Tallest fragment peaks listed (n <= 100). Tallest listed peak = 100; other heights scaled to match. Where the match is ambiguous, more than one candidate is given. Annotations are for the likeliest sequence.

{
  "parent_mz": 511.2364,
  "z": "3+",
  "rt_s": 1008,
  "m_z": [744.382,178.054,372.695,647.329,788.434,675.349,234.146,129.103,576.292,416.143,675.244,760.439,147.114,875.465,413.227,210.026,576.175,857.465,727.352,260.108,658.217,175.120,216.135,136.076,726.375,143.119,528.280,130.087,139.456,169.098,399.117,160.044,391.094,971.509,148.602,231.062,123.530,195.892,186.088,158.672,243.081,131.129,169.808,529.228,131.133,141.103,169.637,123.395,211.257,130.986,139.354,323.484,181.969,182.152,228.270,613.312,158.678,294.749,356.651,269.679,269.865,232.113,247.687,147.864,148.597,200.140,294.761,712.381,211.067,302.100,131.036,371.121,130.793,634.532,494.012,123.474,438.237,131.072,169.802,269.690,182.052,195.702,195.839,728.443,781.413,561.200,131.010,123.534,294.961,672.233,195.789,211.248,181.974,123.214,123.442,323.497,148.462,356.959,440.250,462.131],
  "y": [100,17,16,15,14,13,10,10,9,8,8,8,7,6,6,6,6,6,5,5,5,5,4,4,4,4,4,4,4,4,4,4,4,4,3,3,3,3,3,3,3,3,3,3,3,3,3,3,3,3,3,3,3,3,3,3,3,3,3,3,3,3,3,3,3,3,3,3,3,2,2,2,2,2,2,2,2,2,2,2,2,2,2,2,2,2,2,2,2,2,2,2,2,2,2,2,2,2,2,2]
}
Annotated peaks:
  175.120 y1
  413.227 y3
  576.292 y4
  647.329 y5
  744.382 y6
  372.695 y6++
  857.465 y7
  971.509 y8
  260.108 b2
  561.200 b5
  675.244 b6
  726.375 y6-H2O
  727.352 y6-NH3
  658.217 b6-NH3
  232.113 a2
  302.100 N[Deamidated]DA internal
  391.094 C[Carbamidomethyl]N[Deamidated]D internal
  416.143 N[Deamidated]DAN internal
  462.131 C[Carbamidomethyl]N[Deamidated]DA internal
  136.076 Y immonium
Ranked matches:
#1 VC[Carbamidomethyl]N[Deamidated]DANIPAYHTR, 95%
PTMs: carbamidomethylation on C2 and deamidation on N3; Theoretical neutral mass: 1530.6885 Da; Matched intensity: 42%; Cleavages seen: 8 of 12; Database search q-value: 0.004; Protein match: Glutamate-1-semialdehyde 2,1-aminomutase (hemL, Q1Q3G1); Residues: 367-379; Protein's organism: Kuenenia stuttgartiensis; Observed mass: 1530.687 Da; Stretches of unproven order: V1-C2, N3-A5, H11-T12

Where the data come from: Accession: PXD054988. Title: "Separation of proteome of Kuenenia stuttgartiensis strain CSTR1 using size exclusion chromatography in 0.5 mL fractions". Material from Candidatus Kuenenia stuttgartensis was analysed. Sample details: run type: fraction series; strain: CSTR1; material: cell extract; extract: size exclusion fraction F18 (0.5 mL); fraction: F18. Protease: trypsin. The instrument in this experiment was Orbitrap Fusion; ions were fragmented by HCD.